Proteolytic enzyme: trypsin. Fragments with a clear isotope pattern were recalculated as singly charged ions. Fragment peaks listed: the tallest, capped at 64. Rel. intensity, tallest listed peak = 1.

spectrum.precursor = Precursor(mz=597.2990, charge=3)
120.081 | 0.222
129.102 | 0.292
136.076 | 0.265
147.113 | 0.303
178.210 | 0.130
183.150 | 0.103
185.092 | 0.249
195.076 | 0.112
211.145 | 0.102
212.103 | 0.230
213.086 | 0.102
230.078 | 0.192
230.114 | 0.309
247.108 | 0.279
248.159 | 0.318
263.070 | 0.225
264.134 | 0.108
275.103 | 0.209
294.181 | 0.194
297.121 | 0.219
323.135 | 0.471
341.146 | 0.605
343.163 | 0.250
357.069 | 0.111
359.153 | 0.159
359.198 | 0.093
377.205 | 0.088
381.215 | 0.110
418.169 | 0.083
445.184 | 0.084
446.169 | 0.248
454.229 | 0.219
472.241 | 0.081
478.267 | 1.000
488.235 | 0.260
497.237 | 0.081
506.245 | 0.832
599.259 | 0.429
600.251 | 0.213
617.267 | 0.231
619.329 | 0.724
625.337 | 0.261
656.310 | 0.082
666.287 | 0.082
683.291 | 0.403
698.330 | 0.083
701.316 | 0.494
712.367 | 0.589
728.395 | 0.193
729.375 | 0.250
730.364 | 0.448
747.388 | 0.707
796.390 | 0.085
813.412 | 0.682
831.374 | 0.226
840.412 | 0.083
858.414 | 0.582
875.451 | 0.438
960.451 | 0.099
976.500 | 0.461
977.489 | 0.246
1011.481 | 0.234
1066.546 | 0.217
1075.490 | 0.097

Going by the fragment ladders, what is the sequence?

Precursor m/z 597.2990, charge 3+, neutral mass 1788.875 Da.

y ions read from the C-terminal end; the starting point is water plus a proton (19.018):
y1 147.113: +128.095 = K
y2 248.159: +101.046 = T
y3 377.205: +129.046 = E
y4 506.245: +129.040 = E
y5 619.329: +113.084 = L/I
y6 747.388: +128.059 = Q
y7 875.451: +128.063 = Q
y8 976.500: +101.049 = T
Last y -> MH+ (whole peptide): 813.38 = residues not identified by this step

b series, read from the N-terminus, starting from a proton (1.007):
b 359.153: +358.146 = residues not identified by this step
b 472.241: +113.088 = L/I
b 701.316: +229.075 = a gap, perhaps D + N

Joining the ladders at b 701.316 and y 976.500: 113.07 = L/I

Reading, N- to C-terminus: (358.146 Da)L(229.075 Da)LTQQLEETK (unresolved stretches are given as masses). L stands for leucine or isoleucine, which have the same mass.

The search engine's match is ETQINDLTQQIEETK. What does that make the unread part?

358.146: ETQ, 358.149 by calculation
229.075: ND, 229.070 by calculation
Its calculated mass is 1788.874 Da, and the precursor gives 1788.875.

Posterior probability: 0.99
Peak assignments: y1-H2O at 129.102, y1 at 147.113, int(TQ-H2O) at 212.103, b2-H2O at 213.086, int(ND) at 230.078, int(TQ) at 230.114, y2 at 248.159, b3-H2O at 341.146, int(IND) at 343.163, b3 at 359.153, y3-H2O at 359.198, y3 at 377.205, b4-H2O at 454.229, b4 at 472.241, y4-H2O at 488.235, y4 at 506.245, y5 at 619.329, b6-H2O at 683.291, b6 at 701.316, y6-H2O at 729.375, y6-NH3 at 730.364, y6 at 747.388, b7-H2O at 796.390, y7-NH3 at 858.414, y7 at 875.451, y8 at 976.500